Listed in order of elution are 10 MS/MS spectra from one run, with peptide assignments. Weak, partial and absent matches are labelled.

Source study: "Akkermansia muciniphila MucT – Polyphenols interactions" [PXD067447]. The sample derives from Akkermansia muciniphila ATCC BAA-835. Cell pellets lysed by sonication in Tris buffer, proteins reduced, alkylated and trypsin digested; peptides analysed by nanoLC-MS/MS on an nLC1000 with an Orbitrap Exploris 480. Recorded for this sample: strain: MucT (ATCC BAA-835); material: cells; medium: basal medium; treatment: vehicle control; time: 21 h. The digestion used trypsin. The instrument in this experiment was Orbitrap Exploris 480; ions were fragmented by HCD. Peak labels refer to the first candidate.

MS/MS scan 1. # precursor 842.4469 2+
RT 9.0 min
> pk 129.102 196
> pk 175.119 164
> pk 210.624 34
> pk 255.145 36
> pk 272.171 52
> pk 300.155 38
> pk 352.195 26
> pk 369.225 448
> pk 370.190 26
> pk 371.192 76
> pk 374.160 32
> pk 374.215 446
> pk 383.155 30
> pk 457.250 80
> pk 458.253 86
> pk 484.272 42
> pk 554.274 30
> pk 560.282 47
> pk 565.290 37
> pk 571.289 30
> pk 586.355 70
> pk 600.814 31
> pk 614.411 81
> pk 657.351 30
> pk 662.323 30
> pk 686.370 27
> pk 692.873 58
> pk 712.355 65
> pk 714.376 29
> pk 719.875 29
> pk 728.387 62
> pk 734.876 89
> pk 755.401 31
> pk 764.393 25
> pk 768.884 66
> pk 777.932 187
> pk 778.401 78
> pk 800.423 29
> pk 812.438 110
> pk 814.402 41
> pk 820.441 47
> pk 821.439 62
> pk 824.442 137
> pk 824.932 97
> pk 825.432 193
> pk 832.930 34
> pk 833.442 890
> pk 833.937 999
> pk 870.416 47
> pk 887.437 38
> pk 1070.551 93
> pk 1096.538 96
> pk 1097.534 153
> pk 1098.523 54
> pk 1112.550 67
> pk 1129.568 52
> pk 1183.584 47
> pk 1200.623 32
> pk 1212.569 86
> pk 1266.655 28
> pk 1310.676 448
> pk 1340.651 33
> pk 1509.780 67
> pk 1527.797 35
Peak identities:
175.119 → y1+
374.215 → y3+
560.282 → y5+
887.437 → y9+
1129.568 → y12+
565.290 → y12++
1200.623 → y13+
600.814 → y13++
657.351 → y14++
692.873 → y15++
728.387 → y16++
777.932 → y17++
300.155 → b3+
371.192 → b4+
484.272 → b5+
1310.676 → b15+
719.875 → b16++
1509.780 → b17+
755.401 → b17++
870.416 → y9-NH3+
1112.550 → y12-NH3+
1183.584 → y13-NH3+
833.442 → precursor-H2O++
833.937 → precursor-NH3++
Likeliest peptide: EVAALAGGKGGGRADQAR (near certain)

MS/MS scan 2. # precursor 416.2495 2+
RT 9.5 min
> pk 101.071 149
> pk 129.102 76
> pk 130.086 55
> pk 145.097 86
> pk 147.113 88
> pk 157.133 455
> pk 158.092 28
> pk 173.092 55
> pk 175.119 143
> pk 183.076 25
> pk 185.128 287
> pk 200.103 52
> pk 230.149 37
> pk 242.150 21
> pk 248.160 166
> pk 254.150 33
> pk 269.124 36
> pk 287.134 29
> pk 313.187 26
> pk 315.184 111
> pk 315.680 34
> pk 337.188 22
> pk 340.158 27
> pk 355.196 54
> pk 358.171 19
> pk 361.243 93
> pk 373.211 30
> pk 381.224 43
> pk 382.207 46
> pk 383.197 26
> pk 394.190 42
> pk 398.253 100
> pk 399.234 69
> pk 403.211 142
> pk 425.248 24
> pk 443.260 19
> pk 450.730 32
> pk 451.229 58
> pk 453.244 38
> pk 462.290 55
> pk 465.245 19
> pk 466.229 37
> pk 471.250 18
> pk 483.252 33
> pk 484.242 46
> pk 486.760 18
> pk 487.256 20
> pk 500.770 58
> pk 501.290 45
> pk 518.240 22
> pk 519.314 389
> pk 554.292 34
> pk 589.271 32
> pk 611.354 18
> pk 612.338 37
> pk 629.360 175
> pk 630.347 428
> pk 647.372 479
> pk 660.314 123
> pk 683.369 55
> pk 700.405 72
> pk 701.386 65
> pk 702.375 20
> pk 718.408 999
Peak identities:
147.113 → y1+
248.160 → y2+
361.243 → y3+
462.290 → y4+
519.314 → y5+
647.372 → y6+
718.408 → y7+
185.128 → b2+
313.187 → b3+
471.250 → b5+
129.102 → y1-H2O+
130.086 → y1-NH3+
230.149 → y2-H2O+
629.360 → y6-H2O+
630.347 → y6-NH3+
315.184 → y6-H2O++
315.680 → y6-NH3++
700.405 → y7-H2O+
701.386 → y7-NH3+
453.244 → b5-H2O+
157.133 → a2+
443.260 → a5+
200.103 → int AQ
269.124 → int QGT-H2O
287.134 → int QGT
358.171 → int AQGT
101.071 → immonium Q
Likeliest peptide: IAQGTLTK (near certain)

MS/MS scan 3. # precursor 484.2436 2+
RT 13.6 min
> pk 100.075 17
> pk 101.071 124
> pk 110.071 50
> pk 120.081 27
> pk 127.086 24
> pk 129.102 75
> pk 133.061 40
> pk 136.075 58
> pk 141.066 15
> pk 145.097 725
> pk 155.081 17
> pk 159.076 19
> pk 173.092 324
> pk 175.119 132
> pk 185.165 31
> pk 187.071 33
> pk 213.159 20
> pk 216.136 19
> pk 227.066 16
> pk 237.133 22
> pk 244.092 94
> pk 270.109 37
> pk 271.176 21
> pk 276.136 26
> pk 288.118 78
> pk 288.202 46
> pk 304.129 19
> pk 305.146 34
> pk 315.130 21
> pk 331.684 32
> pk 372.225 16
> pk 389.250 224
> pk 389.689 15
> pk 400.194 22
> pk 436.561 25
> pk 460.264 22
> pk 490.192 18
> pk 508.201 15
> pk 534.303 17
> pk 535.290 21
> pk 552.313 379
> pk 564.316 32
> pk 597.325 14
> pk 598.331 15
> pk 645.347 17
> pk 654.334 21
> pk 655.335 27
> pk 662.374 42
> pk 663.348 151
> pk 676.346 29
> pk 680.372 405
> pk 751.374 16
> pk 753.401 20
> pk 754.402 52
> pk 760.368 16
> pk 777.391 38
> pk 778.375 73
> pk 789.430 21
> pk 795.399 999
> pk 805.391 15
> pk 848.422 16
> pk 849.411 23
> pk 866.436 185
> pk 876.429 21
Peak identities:
175.119 → y1+
288.202 → y2+
389.250 → y3+
552.313 → y4+
680.372 → y5+
795.399 → y6+
866.436 → y7+
173.092 → b2+
288.118 → b3+
271.176 → y2-NH3+
372.225 → y3-NH3+
534.303 → y4-H2O+
535.290 → y4-NH3+
663.348 → y5-NH3+
331.684 → y5-H2O++
777.391 → y6-H2O+
778.375 → y6-NH3+
389.689 → y6-NH3++
848.422 → y7-H2O+
849.411 → y7-NH3+
155.081 → b2-H2O+
270.109 → b3-H2O+
145.097 → a2+
159.076 → int AD-CO
187.071 → int AD
244.092 → int DQ
315.130 → int ADQ
508.201 → int DQYT
101.071 → immonium Q
136.075 → immonium Y
Likeliest peptide: TADQYTIR (very likely)

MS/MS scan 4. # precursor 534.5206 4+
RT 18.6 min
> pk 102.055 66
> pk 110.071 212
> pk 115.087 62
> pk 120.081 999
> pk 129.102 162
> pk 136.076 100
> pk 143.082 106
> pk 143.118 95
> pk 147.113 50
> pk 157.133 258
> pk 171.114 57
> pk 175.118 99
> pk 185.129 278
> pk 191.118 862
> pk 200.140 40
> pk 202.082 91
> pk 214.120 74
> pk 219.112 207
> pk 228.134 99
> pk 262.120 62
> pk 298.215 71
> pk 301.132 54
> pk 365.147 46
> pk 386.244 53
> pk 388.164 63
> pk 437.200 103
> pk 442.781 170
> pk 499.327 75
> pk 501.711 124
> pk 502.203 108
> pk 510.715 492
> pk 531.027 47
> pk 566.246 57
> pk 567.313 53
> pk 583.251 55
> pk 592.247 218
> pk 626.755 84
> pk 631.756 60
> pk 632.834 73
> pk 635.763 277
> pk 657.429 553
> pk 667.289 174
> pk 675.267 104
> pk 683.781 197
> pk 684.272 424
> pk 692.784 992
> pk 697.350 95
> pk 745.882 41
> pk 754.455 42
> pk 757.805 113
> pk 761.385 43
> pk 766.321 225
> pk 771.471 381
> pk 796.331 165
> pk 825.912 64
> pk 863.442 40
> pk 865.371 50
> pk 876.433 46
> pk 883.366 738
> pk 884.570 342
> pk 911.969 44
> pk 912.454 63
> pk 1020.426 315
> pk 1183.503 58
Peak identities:
147.113 → y1+
863.442 → y7+
567.313 → y10++
632.834 → y11++
697.350 → y12++
761.385 → y13++
825.912 → y14++
876.433 → y15++
143.082 → b2+
214.120 → b3+
129.102 → y1-H2O+
200.140 → y2-H2O+
115.087 → a2+
102.055 → immonium E
Likeliest peptide: AAAVATEQEMAAKTQEMRAK (very likely)
Apparently also in the isolation window: AFNSYHSETEMMR (3+), giving y1+ 175.118, b2+ 219.112, y3+ 437.200, y4+ 566.246, b5+ 583.251, y7+ 883.366, y8+ 1020.426, y9+ 1183.503

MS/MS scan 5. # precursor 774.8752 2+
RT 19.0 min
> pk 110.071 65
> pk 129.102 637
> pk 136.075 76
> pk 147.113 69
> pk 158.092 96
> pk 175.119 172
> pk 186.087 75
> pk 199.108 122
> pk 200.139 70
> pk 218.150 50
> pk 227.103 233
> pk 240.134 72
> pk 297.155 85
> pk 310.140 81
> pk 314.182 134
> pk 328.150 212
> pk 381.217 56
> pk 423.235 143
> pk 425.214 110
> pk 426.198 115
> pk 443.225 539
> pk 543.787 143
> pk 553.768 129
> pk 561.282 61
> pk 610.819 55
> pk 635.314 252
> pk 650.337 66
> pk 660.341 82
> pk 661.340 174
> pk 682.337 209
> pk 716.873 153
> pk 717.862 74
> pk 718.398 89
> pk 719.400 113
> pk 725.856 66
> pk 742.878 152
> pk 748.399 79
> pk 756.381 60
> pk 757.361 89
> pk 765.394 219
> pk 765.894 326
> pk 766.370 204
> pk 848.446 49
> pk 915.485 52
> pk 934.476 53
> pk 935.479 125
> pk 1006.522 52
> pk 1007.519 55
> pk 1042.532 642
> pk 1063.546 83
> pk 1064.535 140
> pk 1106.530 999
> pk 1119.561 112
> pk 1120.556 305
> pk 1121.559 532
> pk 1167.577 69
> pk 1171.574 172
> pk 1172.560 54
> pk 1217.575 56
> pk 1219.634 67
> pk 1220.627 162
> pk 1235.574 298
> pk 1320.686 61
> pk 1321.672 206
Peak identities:
175.119 → y1+
423.235 → y3+
635.314 → y5+
748.399 → y6+
1106.530 → y9+
553.768 → y9++
1235.574 → y10+
682.337 → y11++
717.862 → y12++
186.087 → b2+
314.182 → b3+
443.225 → b4+
1042.532 → y9-CH4SO+
1171.574 → y10-CH4SO+
650.337 → y11-CH4SO++
297.155 → b3-NH3+
425.214 → b4-H2O+
426.198 → b4-NH3+
158.092 → a2+
742.878 → precursor-CH4SO++
766.370 → precursor-NH3++
Likeliest peptide: NAKEPNM[Oxidation]LPDTFR (near certain)

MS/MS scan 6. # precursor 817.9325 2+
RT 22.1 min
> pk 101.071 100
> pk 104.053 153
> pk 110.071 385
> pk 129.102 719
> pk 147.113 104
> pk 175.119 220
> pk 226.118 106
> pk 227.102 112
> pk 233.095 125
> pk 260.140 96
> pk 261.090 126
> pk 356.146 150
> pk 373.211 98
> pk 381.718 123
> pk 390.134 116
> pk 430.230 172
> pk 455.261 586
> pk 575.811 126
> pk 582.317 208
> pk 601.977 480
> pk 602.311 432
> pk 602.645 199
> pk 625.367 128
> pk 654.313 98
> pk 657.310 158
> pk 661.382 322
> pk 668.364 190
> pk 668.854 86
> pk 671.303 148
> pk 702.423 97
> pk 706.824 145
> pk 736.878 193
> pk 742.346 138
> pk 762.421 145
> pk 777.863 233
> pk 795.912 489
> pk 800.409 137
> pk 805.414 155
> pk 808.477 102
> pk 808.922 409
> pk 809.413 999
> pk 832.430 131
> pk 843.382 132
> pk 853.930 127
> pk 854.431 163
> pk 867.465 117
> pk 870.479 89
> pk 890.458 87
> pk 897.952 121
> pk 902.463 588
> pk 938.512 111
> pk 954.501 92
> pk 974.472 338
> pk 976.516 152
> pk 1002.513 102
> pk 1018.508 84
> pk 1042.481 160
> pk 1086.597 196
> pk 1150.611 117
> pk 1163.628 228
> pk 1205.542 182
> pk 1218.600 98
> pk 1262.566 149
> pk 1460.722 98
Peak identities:
175.119 → y1+
661.382 → y5+
890.458 → y7+
430.230 → b7++
974.472 → b8+
1218.600 → b10+
1460.722 → b12+
260.140 → a2+
808.922 → precursor-H2O++
809.413 → precursor-NH3++
104.053 → immonium M
Likeliest peptide: TWTSLRNDMIKNR (very likely)

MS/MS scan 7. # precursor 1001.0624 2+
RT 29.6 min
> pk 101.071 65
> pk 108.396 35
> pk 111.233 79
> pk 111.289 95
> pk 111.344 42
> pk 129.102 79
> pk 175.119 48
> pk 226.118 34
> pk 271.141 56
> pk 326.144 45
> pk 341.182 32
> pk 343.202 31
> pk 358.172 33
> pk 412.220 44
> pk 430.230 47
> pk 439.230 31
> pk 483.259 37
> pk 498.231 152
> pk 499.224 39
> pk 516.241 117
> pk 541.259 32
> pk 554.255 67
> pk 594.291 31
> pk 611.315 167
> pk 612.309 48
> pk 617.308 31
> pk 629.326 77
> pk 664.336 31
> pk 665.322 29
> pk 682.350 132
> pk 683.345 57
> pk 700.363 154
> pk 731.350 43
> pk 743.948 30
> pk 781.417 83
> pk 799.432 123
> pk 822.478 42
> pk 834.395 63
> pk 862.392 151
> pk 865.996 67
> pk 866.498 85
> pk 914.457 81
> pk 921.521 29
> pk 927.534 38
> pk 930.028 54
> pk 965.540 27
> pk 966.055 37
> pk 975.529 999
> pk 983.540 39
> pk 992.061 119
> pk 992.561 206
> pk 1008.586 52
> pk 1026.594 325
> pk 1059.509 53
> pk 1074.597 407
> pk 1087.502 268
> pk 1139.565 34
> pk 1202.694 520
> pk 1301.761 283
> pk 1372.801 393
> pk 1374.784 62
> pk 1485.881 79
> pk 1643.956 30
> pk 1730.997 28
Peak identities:
175.119 → y1+
975.529 → y9+
1074.597 → y10+
1202.694 → y11+
1301.761 → y12+
1372.801 → y13+
1485.881 → y14+
1643.956 → y16+
822.478 → y16++
1730.997 → y17+
865.996 → y17++
930.028 → y18++
965.540 → y19++
271.141 → b3+
358.172 → b4+
516.241 → b6+
629.326 → b7+
700.363 → b8+
799.432 → b9+
927.534 → b10+
1026.594 → b11+
498.231 → b6-H2O+
611.315 → b7-H2O+
682.350 → b8-H2O+
781.417 → b9-H2O+
1008.586 → b11-H2O+
992.061 → precursor-H2O++
101.071 → immonium Q
866.498 → y17++ iso1
992.561 → precursor-H2O++ iso1
Likeliest peptide: AAQSGTIAVKVPASSLLMTR (near certain)
Apparently also in the isolation window: SIRMENMPQPNNLDAGTI (2+), giving b5+ 617.308, b6+ 731.350, b7+ 862.392, y9+ 914.457, b9+ 1087.502, y11+ 1139.565

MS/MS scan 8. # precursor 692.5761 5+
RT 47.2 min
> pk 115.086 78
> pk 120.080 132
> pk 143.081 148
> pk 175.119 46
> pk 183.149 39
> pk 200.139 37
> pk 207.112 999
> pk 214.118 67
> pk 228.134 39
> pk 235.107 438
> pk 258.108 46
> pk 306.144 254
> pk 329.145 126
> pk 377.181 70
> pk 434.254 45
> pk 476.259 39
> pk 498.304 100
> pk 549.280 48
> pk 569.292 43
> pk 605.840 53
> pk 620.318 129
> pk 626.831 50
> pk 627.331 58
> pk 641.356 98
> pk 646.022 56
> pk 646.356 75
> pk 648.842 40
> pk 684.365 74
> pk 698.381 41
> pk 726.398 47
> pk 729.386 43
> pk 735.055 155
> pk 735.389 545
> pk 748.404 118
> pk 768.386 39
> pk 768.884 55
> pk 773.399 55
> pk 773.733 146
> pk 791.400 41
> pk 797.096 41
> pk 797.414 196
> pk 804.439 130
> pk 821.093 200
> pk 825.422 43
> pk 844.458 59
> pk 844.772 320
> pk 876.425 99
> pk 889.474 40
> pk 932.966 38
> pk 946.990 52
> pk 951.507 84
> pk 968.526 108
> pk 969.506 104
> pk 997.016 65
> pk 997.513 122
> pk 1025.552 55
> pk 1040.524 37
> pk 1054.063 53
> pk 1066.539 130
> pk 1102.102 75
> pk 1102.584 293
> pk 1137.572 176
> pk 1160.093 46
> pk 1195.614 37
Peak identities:
175.119 → y1+
968.526 → y17++
646.022 → y17+++
1025.552 → y18++
498.304 → b4+
726.398 → b6+
932.966 → b16-H2O++
120.080 → immonium F
646.356 → y17+++ iso1
Likeliest peptide: RLDIPMDQVDLLNPDFLSKFTSETGKILPR (toss-up)
Apparently also in the isolation window: SFAAADPLTDKIGQNVADFLAADMKR (4+), giving b2+ 235.107, b3+ 306.144, b4+ 377.181, y3+ 434.254, y4+ 549.280, y5+ 620.318, y7+ 804.439, y8+ 951.507, y9+ 1066.539, y10+ 1137.572

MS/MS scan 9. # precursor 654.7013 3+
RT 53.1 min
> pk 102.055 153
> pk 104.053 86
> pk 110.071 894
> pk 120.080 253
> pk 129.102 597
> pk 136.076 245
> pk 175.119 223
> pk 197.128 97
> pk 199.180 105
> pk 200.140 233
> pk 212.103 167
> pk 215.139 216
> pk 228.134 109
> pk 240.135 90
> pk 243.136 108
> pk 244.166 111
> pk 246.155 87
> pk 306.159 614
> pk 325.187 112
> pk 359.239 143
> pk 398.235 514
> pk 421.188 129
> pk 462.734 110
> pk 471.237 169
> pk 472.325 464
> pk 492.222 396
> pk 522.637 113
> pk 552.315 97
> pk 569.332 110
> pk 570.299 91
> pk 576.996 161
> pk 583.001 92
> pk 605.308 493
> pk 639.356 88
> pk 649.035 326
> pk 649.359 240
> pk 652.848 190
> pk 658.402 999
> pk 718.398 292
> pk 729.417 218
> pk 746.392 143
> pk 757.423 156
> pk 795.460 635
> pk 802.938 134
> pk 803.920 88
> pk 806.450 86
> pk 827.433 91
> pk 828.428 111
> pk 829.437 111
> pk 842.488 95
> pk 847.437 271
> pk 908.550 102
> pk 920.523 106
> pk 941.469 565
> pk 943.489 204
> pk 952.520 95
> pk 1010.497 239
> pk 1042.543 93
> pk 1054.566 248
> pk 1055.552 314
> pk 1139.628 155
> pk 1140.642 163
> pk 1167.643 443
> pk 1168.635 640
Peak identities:
175.119 → y1+
246.155 → y2+
359.239 → y3+
472.325 → y4+
658.402 → y5+
795.460 → y6+
398.235 → y6++
908.550 → y7+
941.469 → b8+
471.237 → b8++
1167.643 → b10+
652.848 → b11++
102.055 → immonium E
110.071 → immonium H
Likeliest peptide: QERVAIEDLLHWLIAR (near certain)
Apparently also in the isolation window: NLPNIPGTIEALAALETPK (3+), giving b2+ 228.134, y2+ 244.166, b3+ 325.187, b5+ 552.315, y7+ 729.417, b9+ 920.523

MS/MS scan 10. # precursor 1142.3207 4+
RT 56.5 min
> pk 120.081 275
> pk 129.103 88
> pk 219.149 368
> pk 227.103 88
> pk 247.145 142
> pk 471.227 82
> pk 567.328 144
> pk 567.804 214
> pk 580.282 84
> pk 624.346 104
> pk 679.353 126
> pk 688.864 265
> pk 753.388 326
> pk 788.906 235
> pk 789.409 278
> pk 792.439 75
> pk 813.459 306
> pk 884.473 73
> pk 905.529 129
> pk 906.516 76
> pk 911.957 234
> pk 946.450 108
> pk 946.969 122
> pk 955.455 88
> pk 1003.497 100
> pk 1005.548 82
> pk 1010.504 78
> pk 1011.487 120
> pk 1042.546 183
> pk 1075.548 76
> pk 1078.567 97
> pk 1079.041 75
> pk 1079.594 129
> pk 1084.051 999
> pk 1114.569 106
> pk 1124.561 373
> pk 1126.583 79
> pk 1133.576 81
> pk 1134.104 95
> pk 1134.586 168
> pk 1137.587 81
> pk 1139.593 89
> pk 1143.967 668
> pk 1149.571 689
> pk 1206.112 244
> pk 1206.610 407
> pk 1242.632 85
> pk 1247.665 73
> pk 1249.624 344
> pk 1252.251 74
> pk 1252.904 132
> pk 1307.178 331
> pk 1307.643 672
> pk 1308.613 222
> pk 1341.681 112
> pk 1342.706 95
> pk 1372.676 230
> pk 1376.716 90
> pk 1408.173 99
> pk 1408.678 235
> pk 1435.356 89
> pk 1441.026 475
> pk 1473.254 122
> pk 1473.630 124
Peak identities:
580.282 → y5+
679.353 → y6+
792.439 → y7+
905.529 → y8+
1084.051 → y19++
1149.571 → y20++
1206.112 → y21++
1249.624 → y22++
1372.676 → y24++
1408.173 → y25++
1341.681 → y35+++
247.145 → b2+
813.459 → b7+
911.957 → b16++
1075.548 → y19-NH3++
219.149 → a2+
471.227 → int PLME
567.328 → int PEALR
120.081 → immonium F
1206.610 → y21++ iso1
1408.678 → y25++ iso1
Likeliest peptide: FVPEALRPPLMELEEAMDSIMPSSEYRDALQDLLVNYAGR (very likely)